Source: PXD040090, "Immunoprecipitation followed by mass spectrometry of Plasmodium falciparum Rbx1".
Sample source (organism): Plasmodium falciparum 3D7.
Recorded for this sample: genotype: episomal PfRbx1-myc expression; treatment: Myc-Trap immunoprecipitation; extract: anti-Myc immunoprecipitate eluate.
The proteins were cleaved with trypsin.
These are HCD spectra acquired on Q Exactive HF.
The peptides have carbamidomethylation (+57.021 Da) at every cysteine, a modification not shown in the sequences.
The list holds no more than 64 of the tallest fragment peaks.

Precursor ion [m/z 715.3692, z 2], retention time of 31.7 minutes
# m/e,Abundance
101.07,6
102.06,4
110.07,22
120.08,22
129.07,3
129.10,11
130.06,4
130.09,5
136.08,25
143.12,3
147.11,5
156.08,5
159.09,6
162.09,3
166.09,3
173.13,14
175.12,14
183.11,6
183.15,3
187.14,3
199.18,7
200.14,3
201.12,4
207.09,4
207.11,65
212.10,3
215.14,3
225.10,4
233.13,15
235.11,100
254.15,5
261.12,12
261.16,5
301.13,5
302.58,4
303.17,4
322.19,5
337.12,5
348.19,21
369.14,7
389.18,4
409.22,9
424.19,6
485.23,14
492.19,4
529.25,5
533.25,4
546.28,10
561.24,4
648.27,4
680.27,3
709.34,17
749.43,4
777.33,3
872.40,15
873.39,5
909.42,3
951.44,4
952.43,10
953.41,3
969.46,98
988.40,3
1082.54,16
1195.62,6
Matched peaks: 110.07 H immonium | 120.08 F immonium | 136.08 Y immonium | 175.12 y1 | 207.11 a2 | 225.10 int(HS) | 233.13 int(PY-CO) | 235.11 b2 | 261.12 int(PY) | 261.16 int(FI) | 301.13 int(YH) | 322.19 y2 | 348.19 b3 | 409.22 y3 | 424.19 int(PYY) | 485.23 y7^2+ | 529.25 y4-NH3 | 546.28 y4 | 561.24 int(PYYH) | 648.27 int(PYYHS) | 709.34 y5 | 872.40 y6 | 951.44 y7-H2O | 952.43 y7-NH3 | 969.46 y7 | 1082.54 y8 | 1195.62 y9
Suggested sequence: SFILPYYHSFR [firm, 99%]
Elemental formula: C71H96N16O16
Calculated monoisotopic mass: 1428.7190 Da
Share of listed intensity explained: 76%
Backbone bonds with an ion: 9 of 10
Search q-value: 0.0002
Protein: isoleucine--tRNA ligase (PF3D7_1332900, Q8IDZ9)
Protein positions: 834-844
Protein's organism: Plasmodium falciparum
Order not shown by the fragments: S1-F2